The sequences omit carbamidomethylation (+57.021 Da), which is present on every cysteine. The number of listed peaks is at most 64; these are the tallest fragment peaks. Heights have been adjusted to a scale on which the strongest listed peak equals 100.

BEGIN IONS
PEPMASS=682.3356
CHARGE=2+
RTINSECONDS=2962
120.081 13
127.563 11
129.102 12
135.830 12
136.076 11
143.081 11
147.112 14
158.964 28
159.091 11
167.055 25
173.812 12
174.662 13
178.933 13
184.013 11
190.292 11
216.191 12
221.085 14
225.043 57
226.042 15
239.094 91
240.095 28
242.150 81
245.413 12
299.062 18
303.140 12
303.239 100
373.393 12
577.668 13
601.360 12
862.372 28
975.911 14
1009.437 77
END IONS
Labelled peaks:
m/z 147.112: y_1 +K
m/z 862.372: y_7
m/z 1009.437: y_8 +F
m/z 143.081: b_2 +AA
m/z 242.150: b_3 +V
m/z 129.102: y_1-H2O
m/z 120.081: imm F
m/z 159.091: imm W
Assignment: AAVLFENGNWDK - probable
Modified residues: none
Chemical formula: C62H90N16O19
Precursor error: -0.1 ppm
Intensity explained: 31%
Backbone bonds with an ion: 5 of 11
Protein match: Ssl0352 protein (ssl0352, P74795)
Location: 32-43
Measured neutral mass: 1362.657 Da

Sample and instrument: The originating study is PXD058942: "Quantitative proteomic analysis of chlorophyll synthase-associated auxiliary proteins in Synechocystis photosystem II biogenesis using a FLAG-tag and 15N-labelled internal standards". Sampled organism(s): Synechocystis sp. PCC 6803. Thylakoid membranes solubilized with dodecyl-maltoside and glycol-diosgenin; anti-FLAG immunoaffinity purification of FLAG-ChlG; eluate spiked with 15N-labelled concatenated peptide standard; Lys-C/trypsin digestion; LC-MS/MS on Q Exactive HF. Conditions of this sample: strain: FLAG-ChlG/ΔchlG/ΔhliC; genotype: FLAG-tagged ChlG, chlG deletion, hliC knockout; material: thylakoid membranes; treatment: high light (300 µmol photons m-2 s-1); time: 2 h high light; medium: BG11; extract: anti-FLAG pulldown of FLAG-ChlG complexes. The proteins had been digested by trypsin. The mass spectrometer was Q Exactive HF.